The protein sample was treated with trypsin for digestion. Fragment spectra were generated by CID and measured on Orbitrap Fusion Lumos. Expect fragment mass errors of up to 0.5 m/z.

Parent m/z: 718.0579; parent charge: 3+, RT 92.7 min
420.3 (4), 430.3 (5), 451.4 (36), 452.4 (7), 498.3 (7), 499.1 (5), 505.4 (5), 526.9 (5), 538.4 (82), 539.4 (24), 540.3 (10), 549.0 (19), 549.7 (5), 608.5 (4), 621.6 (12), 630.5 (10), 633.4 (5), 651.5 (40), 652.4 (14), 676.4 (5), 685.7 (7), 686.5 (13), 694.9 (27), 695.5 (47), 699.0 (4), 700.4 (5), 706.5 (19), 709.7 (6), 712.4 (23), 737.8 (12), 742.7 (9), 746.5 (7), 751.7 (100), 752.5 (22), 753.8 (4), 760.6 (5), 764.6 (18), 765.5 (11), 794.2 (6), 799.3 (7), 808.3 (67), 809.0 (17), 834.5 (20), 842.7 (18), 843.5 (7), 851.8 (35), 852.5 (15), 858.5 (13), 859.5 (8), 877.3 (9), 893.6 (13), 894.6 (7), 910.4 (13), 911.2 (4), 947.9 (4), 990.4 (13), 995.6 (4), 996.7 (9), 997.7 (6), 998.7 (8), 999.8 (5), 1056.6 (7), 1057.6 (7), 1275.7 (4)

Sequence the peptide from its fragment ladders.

Neutral mass 2151.152 Da (precursor m/z 718.0579, 3+).

The y-ion series, read from the C-terminus, with a start of 19.018 (water plus a proton):
y1 451.4: +432.4 = K(+304.21)
y2 538.4: +87.0 = S
y3 651.5: +113.1 = L/I
y4 764.6: +113.1 = L/I
y5 893.6: +129.0 = E
y6 1056.6: +163.0 = Y
Last y -> MH+ (whole peptide): 1095.6 = an open gap

b series | from N-terminus | start H+ (1.007):
b1 420.3: +419.3 = D with the terminal +304.21
b 858.5: +438.2 = an open gap
b 995.6: +137.1 = H

Between the cleavages of b 995.6 and y 1056.6, by the precursor mass: 101.0 = T

Partial sequence: (+304.21)-D{438.2}HTYELLSK(+304.21). Read L as L or I.

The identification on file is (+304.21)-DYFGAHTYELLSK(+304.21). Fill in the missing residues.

438.2 Da is YFGA, whose residues add up to 438.190.
Whole peptide: calculated 2151.150 Da, measured 2151.152.

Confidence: very high, 99%
Fragment assignments:
751.7 → b10(2+)
538.4 → y2
808.3 → b11(2+)
651.5 → y3
451.4 → y1
851.8 → b12(2+)
694.9 → b9(2+)
539.4 → y2 13C
549.0 → b7(2+)
842.7 → b12-H2O(2+)
764.6 → y4
652.4 → y3 13C
858.5 → b5
893.6 → y5
765.5 → y4 13C
630.5 → b8(2+)
859.5 → b5 13C
894.6 → y5 13C
498.3 → b6(2+)
1056.6 → y6
746.5 → y4-H2O
452.4 → y1 13C
633.4 → y3-H2O
995.6 → b6
420.3 → b1